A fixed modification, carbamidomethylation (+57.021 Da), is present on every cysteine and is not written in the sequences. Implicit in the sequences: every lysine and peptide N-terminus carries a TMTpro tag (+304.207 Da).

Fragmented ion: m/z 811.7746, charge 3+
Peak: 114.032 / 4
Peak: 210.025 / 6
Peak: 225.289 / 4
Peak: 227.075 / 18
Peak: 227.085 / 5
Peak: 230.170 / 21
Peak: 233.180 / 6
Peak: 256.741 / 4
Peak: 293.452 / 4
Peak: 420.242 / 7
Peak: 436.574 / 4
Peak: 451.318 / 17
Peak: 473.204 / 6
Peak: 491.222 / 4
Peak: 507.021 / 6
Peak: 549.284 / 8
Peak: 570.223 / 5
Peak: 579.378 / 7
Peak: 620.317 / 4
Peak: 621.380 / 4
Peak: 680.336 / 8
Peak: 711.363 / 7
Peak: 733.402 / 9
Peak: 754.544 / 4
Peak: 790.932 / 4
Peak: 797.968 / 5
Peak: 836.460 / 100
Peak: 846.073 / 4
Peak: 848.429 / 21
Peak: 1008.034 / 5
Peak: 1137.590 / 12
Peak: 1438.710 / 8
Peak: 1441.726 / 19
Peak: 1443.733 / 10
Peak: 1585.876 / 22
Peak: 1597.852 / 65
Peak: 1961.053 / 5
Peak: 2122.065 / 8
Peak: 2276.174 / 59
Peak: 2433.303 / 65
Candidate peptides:
1) DEALDTTKDPCQK [0.99]
Mods: only the fixed ones | Chemical formula: C85[13C]21H176N20[15N]6O35S | Calculated mass: 2432.3039 Da | Error: -0.8 ppm | Bond coverage: 8 of 12 | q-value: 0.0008 | Protein: SPARC/osteonectin, cwcv and kazal like domains proteoglycan 2 (Spock2, A0ABK0M3A9) | Protein positions: 80-92
Explained peaks:
mz,ion
836.460,y4
1597.852,b9
2433.303,precursor
1585.876,y8
848.429,b5
451.318,y1
733.402,b4
549.284,b2
579.378,y2
420.242,b1
620.317,b3

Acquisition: The sample derives from Rattus norvegicus. Experimental condition: material: primary neurons. Digest: trypsin. Spectra from Orbitrap Exploris 480. The peak lists were processed by MaxQuant, which moves fragments of known charge to their 1+ m/z.